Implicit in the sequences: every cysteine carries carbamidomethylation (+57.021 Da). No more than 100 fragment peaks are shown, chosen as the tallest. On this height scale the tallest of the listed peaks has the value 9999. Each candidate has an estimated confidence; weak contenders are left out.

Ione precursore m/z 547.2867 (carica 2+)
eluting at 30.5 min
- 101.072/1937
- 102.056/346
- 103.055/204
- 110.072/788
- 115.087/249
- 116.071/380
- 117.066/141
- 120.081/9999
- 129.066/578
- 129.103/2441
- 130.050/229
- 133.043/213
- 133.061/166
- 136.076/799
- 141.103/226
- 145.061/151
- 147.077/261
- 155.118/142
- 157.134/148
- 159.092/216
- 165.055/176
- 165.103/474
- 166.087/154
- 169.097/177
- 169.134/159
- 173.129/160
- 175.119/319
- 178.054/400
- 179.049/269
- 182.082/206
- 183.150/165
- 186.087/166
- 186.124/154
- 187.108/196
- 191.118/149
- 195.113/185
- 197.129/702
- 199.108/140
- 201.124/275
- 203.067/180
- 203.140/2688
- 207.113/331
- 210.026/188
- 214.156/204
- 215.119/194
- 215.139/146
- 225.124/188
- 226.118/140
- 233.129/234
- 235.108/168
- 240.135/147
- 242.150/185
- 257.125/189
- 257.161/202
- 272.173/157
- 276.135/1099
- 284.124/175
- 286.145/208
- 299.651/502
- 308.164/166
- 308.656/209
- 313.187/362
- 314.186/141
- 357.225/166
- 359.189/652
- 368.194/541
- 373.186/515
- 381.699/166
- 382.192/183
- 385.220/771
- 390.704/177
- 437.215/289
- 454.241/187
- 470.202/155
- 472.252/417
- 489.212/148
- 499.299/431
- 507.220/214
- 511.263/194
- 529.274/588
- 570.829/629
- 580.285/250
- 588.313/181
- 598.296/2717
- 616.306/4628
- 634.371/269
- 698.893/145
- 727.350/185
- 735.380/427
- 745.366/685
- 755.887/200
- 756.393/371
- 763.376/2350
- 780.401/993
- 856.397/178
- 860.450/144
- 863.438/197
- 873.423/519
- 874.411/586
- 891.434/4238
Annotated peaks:
y2 +LA 203.140
b2 +KG 186.124
b3 +A 257.161
b4 +G 314.186
b5 +A 385.220
b6 +S 472.252
b7 +G 529.274
b8 +S 616.306
b8(2+) 308.656
b9 +F 763.376
b9(2+) 382.192
b10 +Q 891.434
y3-H2O 313.187
b2-NH3 169.097
b3-NH3 240.135
b5-NH3 368.194
b6-H2O 454.241
b7-H2O 511.263
b8-H2O 598.296
b8-H2O(2+) 299.651
b9-H2O 745.366
b9-H2O(2+) 373.186
b10-H2O 873.423
b10-NH3 874.411
b10-H2O(2+) 437.215
a5 357.225
a8 588.313
a9 735.380
a10 863.438
int SG-CO 117.066
int GA 129.066
int SG 145.061
int GAG 186.087
int SF-CO 207.113
int QL-CO 214.156
int SF 235.108
int QL 242.150
int GAGA 257.125
int FQ 276.135
Imm-Q 101.072
Imm-F 120.081
Sequence: KGAGASGSFQLA
Est. probability: 0.99
Also possible: none
Modifications: none; Mass error: +2.3 ppm; Intensity explained: 69%; Bond coverage: 9 of 11; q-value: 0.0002; Neutral mass: 1092.559 Da

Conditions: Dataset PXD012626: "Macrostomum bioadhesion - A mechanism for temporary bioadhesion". Species: Macrostomum lignano. Peptides were generated by digestion with Lys-N. Instrument: Q Exactive, HCD.